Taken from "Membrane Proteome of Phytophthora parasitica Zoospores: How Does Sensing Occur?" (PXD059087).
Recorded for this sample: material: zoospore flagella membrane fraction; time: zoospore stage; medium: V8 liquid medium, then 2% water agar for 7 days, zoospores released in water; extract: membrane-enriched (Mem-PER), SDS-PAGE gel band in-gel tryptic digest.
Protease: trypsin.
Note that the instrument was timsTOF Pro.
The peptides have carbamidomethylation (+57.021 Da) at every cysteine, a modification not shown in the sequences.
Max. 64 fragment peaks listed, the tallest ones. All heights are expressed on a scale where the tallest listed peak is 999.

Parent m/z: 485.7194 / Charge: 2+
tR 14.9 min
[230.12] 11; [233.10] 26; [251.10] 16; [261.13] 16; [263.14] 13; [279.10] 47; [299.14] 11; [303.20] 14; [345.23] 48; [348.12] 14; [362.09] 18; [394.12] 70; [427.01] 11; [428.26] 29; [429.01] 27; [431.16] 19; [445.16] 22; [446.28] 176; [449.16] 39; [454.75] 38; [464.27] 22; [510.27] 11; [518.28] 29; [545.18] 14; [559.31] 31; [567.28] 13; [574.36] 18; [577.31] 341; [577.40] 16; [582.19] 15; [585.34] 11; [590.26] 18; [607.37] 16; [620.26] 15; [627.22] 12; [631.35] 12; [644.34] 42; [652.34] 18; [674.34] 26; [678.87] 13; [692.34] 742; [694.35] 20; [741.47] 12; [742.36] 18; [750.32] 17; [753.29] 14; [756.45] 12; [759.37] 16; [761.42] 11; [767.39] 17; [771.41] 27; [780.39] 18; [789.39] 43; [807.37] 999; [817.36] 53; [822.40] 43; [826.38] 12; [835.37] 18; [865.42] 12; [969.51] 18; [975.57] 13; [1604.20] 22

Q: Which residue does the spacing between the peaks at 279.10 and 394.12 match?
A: The gap is 115.02, which matches aspartate (D), residue mass 115.03.

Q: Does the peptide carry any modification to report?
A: None to report.

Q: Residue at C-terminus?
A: R, arginine.

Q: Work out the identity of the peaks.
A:
- 446.28: y4
- 577.31: y5 +M
- 692.34: y6 +D
- 807.37: y7 +D
- 279.10: b2 +YD
- 394.12: b3 +D
- 428.26: y4-18
- 559.31: y5-18
- 674.34: y6-18
- 251.10: a2
- 348.12: int. DMT

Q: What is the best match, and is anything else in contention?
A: YDDMTLGR [0.99]

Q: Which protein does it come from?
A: Peptidase M16 N-terminal domain-containing protein (L914_15125, W2MSX5), residues 194 to 201 (shared; other genes: 3).

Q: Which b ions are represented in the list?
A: b2 and b3.

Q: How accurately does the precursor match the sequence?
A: A theoretical m/z of 485.7186 puts the error at +1.7 ppm.